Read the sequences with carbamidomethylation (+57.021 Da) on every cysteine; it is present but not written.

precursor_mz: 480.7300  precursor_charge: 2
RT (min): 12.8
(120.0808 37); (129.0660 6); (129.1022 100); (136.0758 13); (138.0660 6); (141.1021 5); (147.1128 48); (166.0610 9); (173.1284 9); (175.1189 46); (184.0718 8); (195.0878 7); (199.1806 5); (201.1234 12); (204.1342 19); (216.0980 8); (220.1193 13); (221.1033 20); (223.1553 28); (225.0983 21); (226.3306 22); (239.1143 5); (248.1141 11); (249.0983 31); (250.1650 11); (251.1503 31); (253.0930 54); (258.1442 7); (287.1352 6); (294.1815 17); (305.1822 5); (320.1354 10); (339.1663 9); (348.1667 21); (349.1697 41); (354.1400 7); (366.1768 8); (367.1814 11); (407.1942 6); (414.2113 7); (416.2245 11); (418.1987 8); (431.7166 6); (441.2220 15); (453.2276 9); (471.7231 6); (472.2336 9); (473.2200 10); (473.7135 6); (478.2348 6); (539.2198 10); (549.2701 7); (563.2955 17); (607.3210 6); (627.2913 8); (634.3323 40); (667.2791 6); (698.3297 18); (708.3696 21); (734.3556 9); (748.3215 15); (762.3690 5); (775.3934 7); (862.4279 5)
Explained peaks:
- imm. F, 120.0808
- y1-18, 129.1022
- y1, 147.1128
- a2, 225.0983
- b2, 253.0930
- internal TNA, 287.1352
- y2, 294.1815
- b3, 354.1400
- y7-18^2+, 414.2113
- precursor-18^2+, 471.7231
- b5, 539.2198
- y5, 607.3210
- b6, 667.2791
- y6, 708.3696
Proposed peptide: DHTNAQFK
Certainty: 0.99
Formula: C41H61N13O14
Calculated mass: 959.4461 Da
Explained intensity: 35%
Backbone bonds with an ion: 5 of 7
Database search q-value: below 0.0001
Order taken from the database: D1-H2, N4-A5

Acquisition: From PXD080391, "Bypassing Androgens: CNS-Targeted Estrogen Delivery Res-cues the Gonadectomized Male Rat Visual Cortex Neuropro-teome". Sample source (organism): Rattus norvegicus. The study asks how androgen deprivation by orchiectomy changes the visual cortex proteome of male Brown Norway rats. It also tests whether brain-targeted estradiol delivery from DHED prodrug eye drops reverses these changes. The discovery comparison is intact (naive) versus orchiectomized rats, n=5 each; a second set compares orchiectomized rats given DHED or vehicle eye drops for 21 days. Conditions of this sample: strain: Brown Norway; material: visual cortex; treatment: orchiectomy. The digest was prepared with trypsin. The mass spectrometer used for acquisition was Orbitrap Exploris 480.